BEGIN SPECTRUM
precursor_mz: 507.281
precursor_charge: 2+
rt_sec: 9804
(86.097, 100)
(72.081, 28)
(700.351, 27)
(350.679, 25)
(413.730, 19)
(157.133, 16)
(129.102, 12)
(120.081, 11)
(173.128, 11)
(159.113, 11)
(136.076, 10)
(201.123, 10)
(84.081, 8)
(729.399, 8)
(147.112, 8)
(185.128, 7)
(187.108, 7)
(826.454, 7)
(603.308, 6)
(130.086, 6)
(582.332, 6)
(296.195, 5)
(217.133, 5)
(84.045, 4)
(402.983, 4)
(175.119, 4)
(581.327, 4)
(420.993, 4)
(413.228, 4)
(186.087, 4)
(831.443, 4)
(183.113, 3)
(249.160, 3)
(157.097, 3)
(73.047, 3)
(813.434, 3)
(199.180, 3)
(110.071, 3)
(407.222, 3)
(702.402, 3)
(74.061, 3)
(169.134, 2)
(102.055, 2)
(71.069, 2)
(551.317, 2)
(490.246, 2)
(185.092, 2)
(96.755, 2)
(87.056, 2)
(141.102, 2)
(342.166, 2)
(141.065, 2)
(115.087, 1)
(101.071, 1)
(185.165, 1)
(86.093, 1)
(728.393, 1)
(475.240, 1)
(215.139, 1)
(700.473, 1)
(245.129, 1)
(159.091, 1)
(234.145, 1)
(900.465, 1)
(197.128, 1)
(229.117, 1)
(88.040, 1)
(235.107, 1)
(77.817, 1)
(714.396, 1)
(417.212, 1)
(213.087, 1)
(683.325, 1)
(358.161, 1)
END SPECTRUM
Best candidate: LSLPQNWR
Est. probability: 99%
Mods: none; Molecular formula: C46H72N14O12; Theoretical neutral mass: 1012.5454 Da; Share of listed intensity explained: 44%; Bonds covered: 5 of 7; Protein: Uncharacterized protein (TRIADDRAFT_52107, B3RLS8); Protein positions: 285-292; Measured neutral mass: 1012.547 Da; Order not shown by the fragments: P4-Q5, N6-W7
Peak annotations: imm. Q-NH3 = 84.045 | imm. L/I = 86.097 | imm. N = 87.056 | imm. Q = 101.071 | imm. W = 159.091 | a2 = 173.128 | y1 = 175.119 | b2-H2O = 183.113 | b2 = 201.123 | b3-H2O = 296.195 | y5-NH3^2 = 342.166 | y5^2 = 350.679 | y6^2 = 407.222 | y3 = 475.240 | y5-NH3 = 683.325 | y5 = 700.351 | y6 = 813.434 | y7 = 900.465

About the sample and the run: Sample source (organism): Trichoplax sp. H2. Conditions of this sample: material: whole animals. Enzymatic digestion was performed using trypsin. Precursors were fragmented using HCD; instrument: Q Exactive.